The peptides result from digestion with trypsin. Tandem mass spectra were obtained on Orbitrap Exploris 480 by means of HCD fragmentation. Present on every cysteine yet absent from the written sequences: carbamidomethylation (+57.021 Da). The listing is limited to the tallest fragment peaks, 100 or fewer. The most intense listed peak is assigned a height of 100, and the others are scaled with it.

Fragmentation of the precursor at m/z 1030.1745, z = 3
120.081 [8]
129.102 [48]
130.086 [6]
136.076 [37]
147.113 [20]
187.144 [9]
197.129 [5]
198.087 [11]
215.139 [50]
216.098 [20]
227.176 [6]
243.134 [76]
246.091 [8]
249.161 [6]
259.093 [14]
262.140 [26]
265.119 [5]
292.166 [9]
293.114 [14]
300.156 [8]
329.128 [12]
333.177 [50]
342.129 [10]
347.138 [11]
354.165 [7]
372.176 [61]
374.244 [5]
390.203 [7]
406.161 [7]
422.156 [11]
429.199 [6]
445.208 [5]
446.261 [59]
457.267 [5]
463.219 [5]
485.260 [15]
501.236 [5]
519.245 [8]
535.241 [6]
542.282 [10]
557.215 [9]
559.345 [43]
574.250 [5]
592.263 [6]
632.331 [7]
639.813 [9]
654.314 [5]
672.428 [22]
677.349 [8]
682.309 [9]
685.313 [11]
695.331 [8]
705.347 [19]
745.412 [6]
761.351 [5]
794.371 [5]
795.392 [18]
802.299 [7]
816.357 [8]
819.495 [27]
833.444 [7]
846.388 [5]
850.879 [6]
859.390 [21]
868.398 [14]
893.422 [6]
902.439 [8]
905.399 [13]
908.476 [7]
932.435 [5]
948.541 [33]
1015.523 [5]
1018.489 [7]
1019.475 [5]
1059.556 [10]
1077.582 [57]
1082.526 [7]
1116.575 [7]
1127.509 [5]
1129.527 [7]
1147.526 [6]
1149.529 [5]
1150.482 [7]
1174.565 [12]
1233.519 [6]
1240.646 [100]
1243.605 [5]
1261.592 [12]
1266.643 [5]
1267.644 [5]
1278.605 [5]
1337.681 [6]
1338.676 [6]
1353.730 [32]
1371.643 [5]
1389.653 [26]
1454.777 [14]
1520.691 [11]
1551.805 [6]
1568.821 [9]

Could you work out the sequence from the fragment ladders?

Precursor (3+) at m/z 1030.1745: neutral mass 3087.502 Da.

Series: y; read from: C-terminus; start: water plus a proton (19.018):
y1 147.113: +128.095 = K
y2 262.140: +115.027 = D
y3 333.177: +71.037 = A
y4 446.261: +113.084 = L/I
y5 559.345: +113.084 = L/I
y6 672.428: +113.083 = L/I
y7 819.495: +147.067 = F
y8 948.541: +129.046 = E
y9 1077.582: +129.041 = E
y10 1240.646: +163.064 = Y
y11 1353.730: +113.084 = L/I
y12 1454.777: +101.047 = T
y13 1568.821: +114.044 = N
From the final y ion to the full peptide (MH+): 1519.69 = an unassigned stretch

In the b series, reading runs from the N-terminus and begins at a proton (1.007):
b2 243.134: +242.127 = maybe E + L/I, or K + N; order not shown
b3 372.176: +129.042 = E
b4 485.260: +113.084 = L/I
b5 542.282: +57.022 = G
b6 705.347: +163.065 = Y
b7 833.444: +128.097 = K
b 1174.565: +341.121 = an unassigned stretch
b 1261.592: +87.027 = S
b 1389.653: +128.061 = Q
b 1520.691: +131.038 = M

What the steps support is [gap 242.127]ELGYK[gap 341.121]SQMNTLYEEFLLLADK; they leave the rest open. L is written for L/I.

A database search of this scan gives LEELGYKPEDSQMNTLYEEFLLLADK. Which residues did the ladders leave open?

Gap 242.127 -> LE (242.127)
Gap 341.121 -> PED (341.122)
Peptide mass: 3087.500 Da (calculated).

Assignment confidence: 0.99
Marked peaks: 120.081 -> imm. F, 129.102 -> y1-H2O, 130.086 -> y1-NH3, 136.076 -> imm. Y, 147.113 -> y1, 198.087 -> SQ-H2O internal, 215.139 -> a2, 216.098 -> SQ internal, 227.176 -> LL internal, 243.134 -> b2, 246.091 -> MN internal, 259.093 -> EE internal, 262.140 -> y2, 265.119 -> YE-CO internal, 292.166 -> YK internal, 293.114 -> YE internal, 300.156 -> ELG internal, 329.128 -> SQM-H2O internal, 333.177 -> y3, 342.129 -> PED internal, 347.138 -> SQM internal, 354.165 -> b3-H2O, 372.176 -> b3, 374.244 -> FLL internal, 390.203 -> EFL internal, 406.161 -> EEF internal, 422.156 -> YEE internal, 429.199 -> EELG internal, 446.261 -> y4, 457.267 -> a4, 463.219 -> ELGY internal, 485.260 -> b4, 519.245 -> EEFL internal, 535.241 -> LYEE internal, 542.282 -> b5, 559.345 -> y5, 672.428 -> y6, 677.349 -> a6, 695.331 -> b12++, 705.347 -> b6, 819.495 -> y7, 833.444 -> b7, 859.390 -> b15-H2O++, 868.398 -> b15++, 948.541 -> y8, 1077.582 -> y9, 1174.565 -> b10, 1240.646 -> y10, 1261.592 -> b11, 1353.730 -> y11, 1371.643 -> b12-H2O, 1389.653 -> b12, 1454.777 -> y12, 1520.691 -> b13, 1551.805 -> y13-NH3, 1568.821 -> y13